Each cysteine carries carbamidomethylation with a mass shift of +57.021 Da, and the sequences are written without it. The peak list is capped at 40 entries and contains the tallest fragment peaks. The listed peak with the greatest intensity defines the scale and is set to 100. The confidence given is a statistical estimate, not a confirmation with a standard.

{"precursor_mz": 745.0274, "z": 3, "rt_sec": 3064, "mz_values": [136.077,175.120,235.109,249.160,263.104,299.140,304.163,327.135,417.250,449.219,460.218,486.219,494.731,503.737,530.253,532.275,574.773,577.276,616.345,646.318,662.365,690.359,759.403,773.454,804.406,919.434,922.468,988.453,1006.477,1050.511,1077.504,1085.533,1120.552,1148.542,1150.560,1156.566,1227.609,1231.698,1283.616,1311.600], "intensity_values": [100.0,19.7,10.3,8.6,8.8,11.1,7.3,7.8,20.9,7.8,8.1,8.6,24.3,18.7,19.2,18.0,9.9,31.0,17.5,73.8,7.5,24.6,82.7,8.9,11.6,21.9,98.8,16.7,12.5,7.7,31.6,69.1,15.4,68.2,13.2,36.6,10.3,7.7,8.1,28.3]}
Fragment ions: 175.12 is y1 | 304.16 is y2 | 417.25 is y3 | 532.28 is y4 | 646.32 is y5 | 759.40 is y6 | 922.47 is y7 | 1085.53 is y8 | 1156.57 is y9 | 1227.61 is y10 | 449.22 is b3 | 577.28 is b4 | 690.36 is b5 | 804.41 is b6 | 919.43 is b7 | 460.22 is b7²⁺ | 503.74 is b8²⁺ | 1077.50 is b9 | 1148.54 is b10 | 574.77 is b10²⁺ | 1311.60 is b11 | 988.45 is b8-H2O | 494.73 is b8-H2O²⁺ | 530.25 is b9-H2O²⁺ | 662.37 is a5 | 1120.55 is a10 | 1283.62 is a11 | 235.11 is AY internal | 299.14 is YY-CO internal | 327.14 is YY internal | 136.08 is imm. Y
Candidate: REYQLNDSAAYYLNDLER [0.99]
Modifications: none
Monoisotopic mass: 2232.0447 Da
Precursor mass error: +7.0 ppm
Taxon: Homo sapiens
Residues whose order the peaks leave open: R1-Y3

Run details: The specimen is from Homo sapiens. Fragmentation technique: HCD.